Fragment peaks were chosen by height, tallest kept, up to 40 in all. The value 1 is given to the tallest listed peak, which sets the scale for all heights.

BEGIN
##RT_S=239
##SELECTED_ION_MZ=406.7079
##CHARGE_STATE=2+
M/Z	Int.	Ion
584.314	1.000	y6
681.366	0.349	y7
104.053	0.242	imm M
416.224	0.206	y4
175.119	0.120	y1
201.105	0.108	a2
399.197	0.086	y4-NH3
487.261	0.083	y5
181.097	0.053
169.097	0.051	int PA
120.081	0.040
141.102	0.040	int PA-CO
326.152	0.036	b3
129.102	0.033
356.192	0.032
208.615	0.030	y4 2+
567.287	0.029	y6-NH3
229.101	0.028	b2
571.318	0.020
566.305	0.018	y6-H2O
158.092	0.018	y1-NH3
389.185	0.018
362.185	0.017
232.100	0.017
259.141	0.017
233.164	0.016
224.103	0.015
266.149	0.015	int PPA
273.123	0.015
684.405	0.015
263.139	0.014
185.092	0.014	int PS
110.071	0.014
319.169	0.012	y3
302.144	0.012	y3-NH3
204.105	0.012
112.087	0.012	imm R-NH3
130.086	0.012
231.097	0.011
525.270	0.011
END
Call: MPPAPSGR (prob. 0.99)
Modified residues: none
Formula: C34H57N11O10S
Calculated monoisotopic mass: 811.4011 Da
Error: +0.2 ppm

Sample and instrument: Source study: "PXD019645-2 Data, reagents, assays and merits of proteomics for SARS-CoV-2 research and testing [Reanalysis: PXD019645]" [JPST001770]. Digestion enzyme: trypsin. Instrument of acquisition: Orbitrap Fusion Lumos.